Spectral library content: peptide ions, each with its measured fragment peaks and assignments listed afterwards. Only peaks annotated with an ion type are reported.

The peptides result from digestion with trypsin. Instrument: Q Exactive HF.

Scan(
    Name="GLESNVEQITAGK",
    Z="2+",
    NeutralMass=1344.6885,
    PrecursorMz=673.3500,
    peak_mz=np.array([129.102, 130.086, 143.118, 147.113, 171.113, 186.123, 204.134, 275.171, 376.219, 387.186, 430.193, 489.300, 617.360, 746.402, 1046.546]),
    relInt=np.array([100, 15, 87, 14, 38, 11, 28, 21, 45, 10, 11, 17, 12, 23, 14]),
    ann=["y1-H2O", "y1-NH3", "a2", "y1", "b2", "y2-H2O", "y2", "y3", "y4", "b4", "int(ESNV)", "y5", "y6", "y7", "y10"]
)
How sure: 0.99

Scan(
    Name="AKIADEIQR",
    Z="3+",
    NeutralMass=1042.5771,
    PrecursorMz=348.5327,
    peak_mz=np.array([158.092, 175.119, 183.113, 185.129, 200.139, 245.077, 285.164, 286.150, 295.213, 300.155, 303.177, 313.222, 384.259, 416.262, 499.289, 527.294, 545.306, 731.362]),
    relInt=np.array([10, 60, 6, 6, 21, 8, 8, 46, 9, 5, 100, 13, 7, 31, 8, 21, 13, 8]),
    ann=["y1-NH3", "y1", "b2-NH3", "int(IA)", "b2", "int(DE)", "y2-H2O", "y2-NH3", "b3-H2O", "int(IAD)", "y2", "b3", "b4", "y3", "b5", "y4-H2O", "y4", "y6"]
)
How sure: 0.99